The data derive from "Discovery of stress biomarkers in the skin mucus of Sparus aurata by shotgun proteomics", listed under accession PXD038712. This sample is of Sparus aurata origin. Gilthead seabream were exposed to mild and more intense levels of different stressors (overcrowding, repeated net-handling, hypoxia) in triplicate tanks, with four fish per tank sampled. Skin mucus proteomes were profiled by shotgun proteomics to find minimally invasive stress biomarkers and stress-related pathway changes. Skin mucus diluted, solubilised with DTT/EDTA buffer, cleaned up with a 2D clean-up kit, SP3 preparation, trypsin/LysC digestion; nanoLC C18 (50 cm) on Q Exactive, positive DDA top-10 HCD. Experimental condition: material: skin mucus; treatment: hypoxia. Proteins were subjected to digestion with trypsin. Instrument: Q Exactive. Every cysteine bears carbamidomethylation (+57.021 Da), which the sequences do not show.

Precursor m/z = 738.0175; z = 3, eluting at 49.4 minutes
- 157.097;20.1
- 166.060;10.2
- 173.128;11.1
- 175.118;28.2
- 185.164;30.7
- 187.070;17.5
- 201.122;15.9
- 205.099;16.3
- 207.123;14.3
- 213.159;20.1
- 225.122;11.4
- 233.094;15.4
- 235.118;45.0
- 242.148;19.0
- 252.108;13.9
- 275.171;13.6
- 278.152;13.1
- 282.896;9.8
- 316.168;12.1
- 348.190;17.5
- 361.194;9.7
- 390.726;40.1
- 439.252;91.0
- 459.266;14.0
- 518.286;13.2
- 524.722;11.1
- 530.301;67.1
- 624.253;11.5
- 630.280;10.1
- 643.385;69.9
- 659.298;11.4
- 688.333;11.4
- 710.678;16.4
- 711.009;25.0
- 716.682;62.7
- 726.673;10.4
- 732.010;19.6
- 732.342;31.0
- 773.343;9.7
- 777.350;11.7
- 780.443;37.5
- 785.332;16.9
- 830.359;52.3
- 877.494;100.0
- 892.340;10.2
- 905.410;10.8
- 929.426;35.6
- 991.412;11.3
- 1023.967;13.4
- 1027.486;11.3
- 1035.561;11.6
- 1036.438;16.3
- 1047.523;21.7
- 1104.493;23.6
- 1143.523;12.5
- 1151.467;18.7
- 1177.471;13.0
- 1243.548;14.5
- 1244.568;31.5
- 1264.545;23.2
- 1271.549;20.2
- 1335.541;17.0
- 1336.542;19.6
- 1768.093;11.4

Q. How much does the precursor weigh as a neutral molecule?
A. Evaluating 3 × (m/z − 1.00728) gives 2211.031 Da.

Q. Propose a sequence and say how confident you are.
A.
#1 QM(ox)ERDESVGESAPHIANIGR [0.99]

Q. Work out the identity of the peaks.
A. 157.097 internal-VG | 175.118 y1 | 187.070 internal-GE | 207.123 internal-PH-28 | 235.118 internal-PH | 390.726 y7^2 | 439.252 y8^2 | 459.266 y4 | 518.286 y10^2 | 524.722 b9^2 | 530.301 y5 | 643.385 y6 | 716.682 parent-64^3 | 732.010 parent-18^3 | 732.342 parent-17^3 | 780.443 y7 | 785.332 b14^2 | 877.494 y8 | 892.340 b7 | 991.412 b8 | 1035.561 y10 | 1177.471 b10 | 1271.549 b12-64 | 1335.541 b12 | 1336.542 b12 isotope

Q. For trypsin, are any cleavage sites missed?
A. Yes; the enzyme missed 1, after R4.

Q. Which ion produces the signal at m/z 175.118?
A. m/z 175.118 represents y1, namely the last residue (R), charge 1+.

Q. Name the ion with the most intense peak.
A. The peak at m/z 877.494 is the ion y8, which here means the last 8 residues (PHIANIGR), charge 1+.

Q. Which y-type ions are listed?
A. y1, y4, y5, y6, y7, y8 and y10.